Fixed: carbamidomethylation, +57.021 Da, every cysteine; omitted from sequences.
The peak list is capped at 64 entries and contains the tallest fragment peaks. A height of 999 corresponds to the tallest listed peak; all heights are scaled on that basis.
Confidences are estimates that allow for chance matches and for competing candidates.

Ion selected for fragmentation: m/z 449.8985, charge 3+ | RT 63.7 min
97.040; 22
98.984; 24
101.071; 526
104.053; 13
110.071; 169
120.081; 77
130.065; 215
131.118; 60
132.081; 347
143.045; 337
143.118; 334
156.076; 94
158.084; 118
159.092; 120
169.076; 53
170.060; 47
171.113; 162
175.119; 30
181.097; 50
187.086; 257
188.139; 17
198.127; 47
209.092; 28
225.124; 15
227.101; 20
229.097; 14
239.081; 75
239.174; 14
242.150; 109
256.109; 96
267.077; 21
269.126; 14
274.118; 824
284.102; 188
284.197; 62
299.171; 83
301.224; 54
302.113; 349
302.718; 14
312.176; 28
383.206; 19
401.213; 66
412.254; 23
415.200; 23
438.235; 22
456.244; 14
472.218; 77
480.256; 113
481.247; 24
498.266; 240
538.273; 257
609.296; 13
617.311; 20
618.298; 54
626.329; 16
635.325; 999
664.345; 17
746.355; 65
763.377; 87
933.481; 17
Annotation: 635.325 (y5); 274.118 (a2); 101.071 (imm. Q); 302.113 (b2); 143.118 (internal LG-CO); 538.273 (y4); 284.102 (b2-H2O); 110.071 (imm. H); 171.113 (internal LG); 159.092 (imm. W); 480.256 (internal PPER); 242.150 (internal IQ); 156.076 (y1); 763.377 (y6); 299.171 (internal GIQ); 472.218 (b4); 746.355 (y6-NH3); 284.197 (internal LGI); 618.298 (y5-NH3); 312.176 (y2); 209.092 (internal PE-H2O); 415.200 (b3); 412.254 (internal LGIQ); 227.101 (internal PE); 617.311 (y5-H2O); 383.206 (internal PER); 933.481 (y8)
Putative peptide: DWLGIQPPERH (prob. 0.99)
Modified residues: none | Chemical formula: C61H90N18O17 | Monoisotopic mass: 1346.6731 Da | Precursor error: +0.4 ppm | Share of listed intensity explained: 67% | Cleavages seen: 8 of 10 | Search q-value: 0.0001 | Observed mass: 1346.674 Da | Order not shown by the fragments: D1-W2, P8-E9

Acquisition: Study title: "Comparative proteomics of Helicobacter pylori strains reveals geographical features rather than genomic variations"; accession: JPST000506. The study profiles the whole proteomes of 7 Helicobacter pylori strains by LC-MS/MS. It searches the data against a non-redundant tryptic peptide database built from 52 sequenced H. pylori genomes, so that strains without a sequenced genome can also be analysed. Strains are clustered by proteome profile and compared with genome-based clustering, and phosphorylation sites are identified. The sample: organism: Helicobacter pylori. Protease for the digest: trypsin.